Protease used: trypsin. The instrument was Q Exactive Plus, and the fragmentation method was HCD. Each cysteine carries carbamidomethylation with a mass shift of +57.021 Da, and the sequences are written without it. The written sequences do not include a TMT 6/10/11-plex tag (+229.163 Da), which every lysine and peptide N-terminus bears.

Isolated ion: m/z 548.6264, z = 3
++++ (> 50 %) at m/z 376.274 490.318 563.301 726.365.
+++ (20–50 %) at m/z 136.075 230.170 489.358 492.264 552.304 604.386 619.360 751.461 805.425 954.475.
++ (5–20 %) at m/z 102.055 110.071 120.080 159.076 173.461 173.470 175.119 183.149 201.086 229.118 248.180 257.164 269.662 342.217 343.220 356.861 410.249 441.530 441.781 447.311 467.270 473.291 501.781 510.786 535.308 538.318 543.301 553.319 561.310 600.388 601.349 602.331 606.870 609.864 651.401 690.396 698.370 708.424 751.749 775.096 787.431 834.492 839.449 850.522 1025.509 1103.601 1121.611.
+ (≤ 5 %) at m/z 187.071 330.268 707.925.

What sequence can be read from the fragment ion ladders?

Precursor neutral mass is 1642.857 Da (m/z 548.6264, charge state 3+).

Stepping through the y ions from the C-terminus, beginning from water plus a proton (19.018):
y1 376.274: +357.256 = K(+229.16)
y2 490.318: +114.044 = N
y3 619.360: +129.042 = E
y4 690.396: +71.036 = A
y5 805.425: +115.029 = D
From the end of the y ladder to the whole peptide (MH+): 838.44 = an unread stretch

From a start of one proton (1.007), the b ions read from the N-terminal end:
b2 492.264: +491.257 = a gap that may be D + F, or M + M, after taking off the terminal +229.16 (this step gives no order)
b3 563.301: +71.037 = A
b4 726.365: +163.064 = Y
b5 839.449: +113.084 = L/I
b6 954.475: +115.026 = D
b7 1025.509: +71.034 = A
From the last b ion up to MH+ less water: 600.35 = an unread stretch

So far the sequence reads <491.257>AYLDAENK, with masses in place of the unread parts. L stands for leucine or isoleucine, which have the same mass.

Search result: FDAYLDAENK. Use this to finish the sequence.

Gap 491.257 -> (tmt)-FD (491.258)
Peptide mass: 1642.861 Da (calculated).

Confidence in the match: confident, 99%
Ions assigned: 376.274 y1 +K; 490.318 y2 +N; 619.360 y3 +E; 690.396 y4 +A; 805.425 y5 +D; 492.264 b2 +FD; 563.301 b3 +A; 726.365 b4 +Y; 839.449 b5 +L; 954.475 b6 +D; 1025.509 b7 +A; 473.291 y2-NH3; 601.349 y3-H2O; 602.331 y3-NH3; 535.308 a3; 698.370 a4; 159.076 int DA-CO; 187.071 int DA; 201.086 int AE; 229.118 int LD; 102.055 imm(E); 120.080 imm(F); 136.075 imm(Y); 230.170 tag ion